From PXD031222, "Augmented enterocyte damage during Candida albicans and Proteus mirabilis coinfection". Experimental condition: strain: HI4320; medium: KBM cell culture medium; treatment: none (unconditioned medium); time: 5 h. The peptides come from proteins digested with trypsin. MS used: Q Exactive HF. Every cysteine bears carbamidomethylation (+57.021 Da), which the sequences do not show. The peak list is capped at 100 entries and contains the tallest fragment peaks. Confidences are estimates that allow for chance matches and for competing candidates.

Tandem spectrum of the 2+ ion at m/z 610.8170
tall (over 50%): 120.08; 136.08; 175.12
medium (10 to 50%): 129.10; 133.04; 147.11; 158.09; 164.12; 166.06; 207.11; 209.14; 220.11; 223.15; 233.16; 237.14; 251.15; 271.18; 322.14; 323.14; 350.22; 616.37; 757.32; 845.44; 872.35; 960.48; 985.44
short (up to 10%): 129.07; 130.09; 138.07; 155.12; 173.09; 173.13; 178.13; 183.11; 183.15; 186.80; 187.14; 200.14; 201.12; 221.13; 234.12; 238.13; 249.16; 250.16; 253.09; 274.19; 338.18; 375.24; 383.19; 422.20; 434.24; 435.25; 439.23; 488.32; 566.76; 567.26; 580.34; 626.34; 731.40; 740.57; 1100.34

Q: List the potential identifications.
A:
  FIDNDQLTVR, 99%

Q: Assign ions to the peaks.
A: {"120.08": "imm F", "175.12": "y1", "233.16": "a2", "960.48": "y8", "158.09": "y1-17", "616.37": "y5", "845.44": "y7", "488.32": "y4", "375.24": "y3", "731.40": "y6", "274.19": "y2"}

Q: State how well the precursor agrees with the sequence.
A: The theoretical m/z is 610.8171, which gives an error of -0.2 ppm.

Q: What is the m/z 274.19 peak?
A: That peak, m/z 274.19, is y2: the last 2 residues (VR), charge 1+.